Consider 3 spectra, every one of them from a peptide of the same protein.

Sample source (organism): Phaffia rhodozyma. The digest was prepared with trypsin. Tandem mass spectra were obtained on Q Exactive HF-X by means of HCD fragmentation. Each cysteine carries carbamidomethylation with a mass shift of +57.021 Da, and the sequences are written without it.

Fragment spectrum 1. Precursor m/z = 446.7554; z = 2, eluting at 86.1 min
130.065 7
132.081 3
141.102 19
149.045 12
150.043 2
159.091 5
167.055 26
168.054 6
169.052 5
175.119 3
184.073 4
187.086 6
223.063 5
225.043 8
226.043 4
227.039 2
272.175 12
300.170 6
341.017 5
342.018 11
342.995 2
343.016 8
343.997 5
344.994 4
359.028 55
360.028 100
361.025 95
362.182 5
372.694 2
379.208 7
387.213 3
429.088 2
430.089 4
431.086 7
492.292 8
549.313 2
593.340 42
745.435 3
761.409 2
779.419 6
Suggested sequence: LWTIFGR
Probability: 99%
Marked peaks:
130.065 7 ?
132.081 3 ?
141.102 19 ?
149.045 12 ?
150.043 2 ?
159.091 5 Imm-W
167.055 26 ?
168.054 6 ?
169.052 5 ?
175.119 3 y1
184.073 4 ?
187.086 6 ?
223.063 5 ?
225.043 8 ?
226.043 4 ?
227.039 2 ?
272.175 12 a2
300.170 6 b2
341.017 5 ?
342.018 11 ?
342.995 2 ?
343.016 8 ?
343.997 5 ?
344.994 4 ?
359.028 55 ?
360.028 100 ?
361.025 95 ?
362.182 5 y3-NH3
372.694 2 ?
379.208 7 y3
387.213 3 ?
429.088 2 ?
430.089 4 ?
431.086 7 ?
492.292 8 y4
549.313 2 ?
593.340 42 y5
745.435 3 ?
761.409 2 y6-H2O
779.419 6 y6

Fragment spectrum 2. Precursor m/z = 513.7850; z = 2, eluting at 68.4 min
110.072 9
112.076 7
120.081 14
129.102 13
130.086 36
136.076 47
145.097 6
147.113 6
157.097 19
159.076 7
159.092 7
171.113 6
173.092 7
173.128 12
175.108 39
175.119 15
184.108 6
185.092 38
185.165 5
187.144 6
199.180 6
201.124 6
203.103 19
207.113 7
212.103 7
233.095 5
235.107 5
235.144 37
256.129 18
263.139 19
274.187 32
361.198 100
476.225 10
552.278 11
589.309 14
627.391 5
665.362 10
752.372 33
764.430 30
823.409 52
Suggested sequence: YVVLYDVR
Probability: 99%
Marked peaks:
110.072 9 ?
112.076 7 ?
120.081 14 ?
129.102 13 ?
130.086 36 ?
136.076 47 Imm-Y
145.097 6 ?
147.113 6 ?
157.097 19 ?
159.076 7 ?
159.092 7 ?
171.113 6 ?
173.092 7 ?
173.128 12 ?
175.108 39 ?
175.119 15 y1
184.108 6 ?
185.092 38 ?
185.165 5 ?
187.144 6 ?
199.180 6 ?
201.124 6 ?
203.103 19 ?
207.113 7 ?
212.103 7 ?
233.095 5 ?
235.107 5 ?
235.144 37 a2
256.129 18 ?
263.139 19 b2
274.187 32 y2
361.198 100 ?
476.225 10 ?
552.278 11 y4
589.309 14 ?
627.391 5 ?
665.362 10 y5
752.372 33 ?
764.430 30 y6
823.409 52 ?
Further peaks fit a co-eluting peptide: TTAYLDWR, charge 2, m/z 513.26; its peaks: b2 203.103, y2 361.198, y3 476.225, y4 589.309, y5 752.372, y6 823.409

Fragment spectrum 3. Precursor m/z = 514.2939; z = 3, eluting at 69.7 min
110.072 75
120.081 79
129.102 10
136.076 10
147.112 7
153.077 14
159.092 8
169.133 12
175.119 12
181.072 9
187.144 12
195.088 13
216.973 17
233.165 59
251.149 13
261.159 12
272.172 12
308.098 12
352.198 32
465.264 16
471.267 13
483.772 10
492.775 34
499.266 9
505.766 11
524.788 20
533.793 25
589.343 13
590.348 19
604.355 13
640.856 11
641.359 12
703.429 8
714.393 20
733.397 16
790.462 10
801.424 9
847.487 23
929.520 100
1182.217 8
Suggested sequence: LFTLHPVEGFRPK
Probability: 99%
Marked peaks:
110.072 75 Imm-H
120.081 79 Imm-F
129.102 10 y1-H2O
136.076 10 ?
147.112 7 y1
153.077 14 ?
159.092 8 ?
169.133 12 ?
175.119 12 ?
181.072 9 ?
187.144 12 ?
195.088 13 ?
216.973 17 ?
233.165 59 a2
251.149 13 internal-LH
261.159 12 b2
272.172 12 ?
308.098 12 ?
352.198 32 internal-TLH
465.264 16 y8(2+)
471.267 13 ?
483.772 10 ?
492.775 34 ?
499.266 9 internal-FTLH
505.766 11 ?
524.788 20 y9-H2O(2+)
533.793 25 y9(2+)
589.343 13 ?
590.348 19 ?
604.355 13 y5
640.856 11 y11(2+)
641.359 12 y11(2+) isotope
703.429 8 ?
714.393 20 y12(2+)
733.397 16 y6
790.462 10 b7-H2O
801.424 9 ?
847.487 23 ?
929.520 100 y8
1182.217 8 ?

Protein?
WD40-repeat-containing subunit of the 18S rRNA processing complex (A0A0F7SH59).

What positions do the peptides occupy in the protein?
LFTLHPVEGFRPK (171-183), LWTIFGR (510-516), YVVLYDVR (611-618).

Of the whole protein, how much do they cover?
Sequence coverage is 3% (28 of 884 residues).